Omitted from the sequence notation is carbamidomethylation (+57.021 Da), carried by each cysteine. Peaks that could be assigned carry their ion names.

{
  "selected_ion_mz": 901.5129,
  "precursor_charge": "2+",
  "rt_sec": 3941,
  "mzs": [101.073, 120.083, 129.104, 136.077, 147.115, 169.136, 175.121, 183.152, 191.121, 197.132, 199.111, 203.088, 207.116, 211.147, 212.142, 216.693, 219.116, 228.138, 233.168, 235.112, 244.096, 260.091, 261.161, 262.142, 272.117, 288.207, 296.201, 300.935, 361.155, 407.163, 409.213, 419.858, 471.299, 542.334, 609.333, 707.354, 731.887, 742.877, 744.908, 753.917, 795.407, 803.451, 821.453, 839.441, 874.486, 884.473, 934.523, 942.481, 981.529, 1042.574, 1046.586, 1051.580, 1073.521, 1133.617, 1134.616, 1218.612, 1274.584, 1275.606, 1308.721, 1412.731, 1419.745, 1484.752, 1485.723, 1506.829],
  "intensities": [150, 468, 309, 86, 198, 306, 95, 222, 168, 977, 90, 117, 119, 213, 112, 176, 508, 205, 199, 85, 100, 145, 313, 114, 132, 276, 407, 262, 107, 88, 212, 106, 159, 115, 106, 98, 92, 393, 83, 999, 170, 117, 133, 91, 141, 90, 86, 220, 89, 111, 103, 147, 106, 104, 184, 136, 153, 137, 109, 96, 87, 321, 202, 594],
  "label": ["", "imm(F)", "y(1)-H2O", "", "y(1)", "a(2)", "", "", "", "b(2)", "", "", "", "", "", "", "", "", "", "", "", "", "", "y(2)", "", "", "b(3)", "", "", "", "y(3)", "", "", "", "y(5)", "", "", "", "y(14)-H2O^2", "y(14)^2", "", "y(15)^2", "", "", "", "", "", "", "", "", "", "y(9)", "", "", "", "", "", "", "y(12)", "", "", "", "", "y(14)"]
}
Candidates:
  VPVPTGSLTELVTVFDK (0.75)
  another sequence or form (0.25)

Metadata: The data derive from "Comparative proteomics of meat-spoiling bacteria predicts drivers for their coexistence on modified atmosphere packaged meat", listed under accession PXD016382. Sample details: material: bacterial cells; medium: meat simulation medium; time: exponential growth phase. Proteins were cut into peptides with trypsin. Instrument: Q Exactive HF-X (fragmentation by HCD).